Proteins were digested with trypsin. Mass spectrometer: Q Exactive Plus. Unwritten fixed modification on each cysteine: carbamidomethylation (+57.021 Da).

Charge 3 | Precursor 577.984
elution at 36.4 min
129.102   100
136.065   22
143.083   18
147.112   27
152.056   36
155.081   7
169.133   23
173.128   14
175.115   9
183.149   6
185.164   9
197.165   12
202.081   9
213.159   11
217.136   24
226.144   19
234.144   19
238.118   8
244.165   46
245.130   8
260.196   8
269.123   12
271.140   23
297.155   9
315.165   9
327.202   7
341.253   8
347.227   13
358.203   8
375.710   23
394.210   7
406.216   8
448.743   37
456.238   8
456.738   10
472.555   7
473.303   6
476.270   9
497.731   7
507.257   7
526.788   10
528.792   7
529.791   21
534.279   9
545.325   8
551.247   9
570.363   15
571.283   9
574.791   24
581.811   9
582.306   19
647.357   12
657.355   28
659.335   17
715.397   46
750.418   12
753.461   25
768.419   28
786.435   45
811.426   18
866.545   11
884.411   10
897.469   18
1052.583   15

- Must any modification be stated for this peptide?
  Yes. Reportable: phosphorylation on S11.

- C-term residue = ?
  Residue: lysine (K).

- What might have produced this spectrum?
  KIVLQGGGLES[Phospho]PTKPK, probability 99%

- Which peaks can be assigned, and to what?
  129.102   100 [y1-H2O]
136.065   22 [?]
143.083   18 [?]
147.112   27 [y1]
152.056   36 [?]
155.081   7 [?]
169.133   23 [?]
173.128   14 [?]
175.115   9 [?]
183.149   6 [?]
185.164   9 [?]
197.165   12 [?]
202.081   9 [?]
213.159   11 [?]
217.136   24 [?]
226.144   19 [?]
234.144   19 [?]
238.118   8 [?]
244.165   46 [y2]
245.130   8 [?]
260.196   8 [?]
269.123   12 [?]
271.140   23 [?]
297.155   9 [?]
315.165   9 [?]
327.202   7 [?]
341.253   8 [b3]
347.227   13 [?]
358.203   8 [?]
375.710   23 [?]
394.210   7 [?]
406.216   8 [?]
448.743   37 [?]
456.238   8 [?]
456.738   10 [?]
472.555   7 [?]
473.303   6 [y4]
476.270   9 [?]
497.731   7 [?]
507.257   7 [?]
526.788   10 [y11-H3PO4^2]
528.792   7 [?]
529.791   21 [?]
534.279   9 [?]
545.325   8 [prec-H3PO4^3]
551.247   9 [?]
570.363   15 [y5]
571.283   9 [?]
574.791   24 [?]
581.811   9 [?]
582.306   19 [?]
647.357   12 [y13-H3PO4^2]
657.355   28 [?]
659.335   17 [?]
715.397   46 [?]
750.418   12 [?]
753.461   25 [b8]
768.419   28 [y7-H3PO4]
786.435   45 [?]
811.426   18 [?]
866.545   11 [b9]
884.411   10 [?]
897.469   18 [?]
1052.583   15 [y11-H3PO4]